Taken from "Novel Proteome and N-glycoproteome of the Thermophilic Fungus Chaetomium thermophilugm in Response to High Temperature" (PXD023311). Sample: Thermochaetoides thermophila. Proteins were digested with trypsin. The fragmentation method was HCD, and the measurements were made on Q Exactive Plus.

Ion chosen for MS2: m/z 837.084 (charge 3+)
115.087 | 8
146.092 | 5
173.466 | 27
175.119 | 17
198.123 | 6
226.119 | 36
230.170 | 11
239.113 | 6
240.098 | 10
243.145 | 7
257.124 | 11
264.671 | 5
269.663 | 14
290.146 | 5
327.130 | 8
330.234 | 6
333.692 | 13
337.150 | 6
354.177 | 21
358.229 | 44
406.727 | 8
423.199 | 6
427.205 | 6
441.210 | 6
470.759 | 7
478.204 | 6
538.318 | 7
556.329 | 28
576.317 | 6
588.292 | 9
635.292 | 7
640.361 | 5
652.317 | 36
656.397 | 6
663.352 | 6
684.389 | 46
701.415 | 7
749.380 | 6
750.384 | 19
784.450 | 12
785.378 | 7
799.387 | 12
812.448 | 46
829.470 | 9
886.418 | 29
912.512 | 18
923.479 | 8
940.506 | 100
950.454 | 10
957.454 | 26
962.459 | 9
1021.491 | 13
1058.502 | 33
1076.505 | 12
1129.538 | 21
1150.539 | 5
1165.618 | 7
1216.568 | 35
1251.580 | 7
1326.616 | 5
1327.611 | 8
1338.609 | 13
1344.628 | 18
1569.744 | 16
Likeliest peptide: (tmt)-QPTQQQPQQSATASFPQHDR
Est. probability: 99%
Next best: none
Mods: a TMT 6/10/11-plex tag on the N-terminus
Explained intensity: 74%
Backbone bonds with an ion: 16 of 19
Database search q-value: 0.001
Protein match: Uncharacterized protein (CTHT_0011520, G0S0W9)
Protein's organism: Chaetomium thermophilum
Precursor neutral mass: 2508.230 Da
Residues the ladder does not order: P2-T3, P7-Q8, P16-Q17
Ion assignments: 940.506 (b6); 812.448 (b5); 684.389 (b4); 358.229 (b1); 226.119 (internal-QP); 652.317 (y5); 1216.568 (y11); 1058.502 (y9); 886.418 (y7); 556.329 (b3); 957.454 (y8); 354.177 (internal-QQP); 1129.538 (y10); 912.512 (a6); 1344.628 (y12); 175.119 (y1); 1569.744 (y14); 1076.505 (y19^2); 799.387 (y6); 784.450 (a5); 257.124 (internal-QQ); 230.170 (tag ion); 923.479 (b6-NH3); 1327.611 (y12-NH3); 635.292 (y5-NH3); 785.378 (y14^2); 538.318 (b3-H2O); 1165.618 (b8); 198.123 (internal-QP-CO); 427.205 (y3); 656.397 (a4); 478.204 (internal-PQHD); 330.234 (a1); 441.210 (internal-PQQS); 1326.616 (y12-H2O); 290.146 (y2)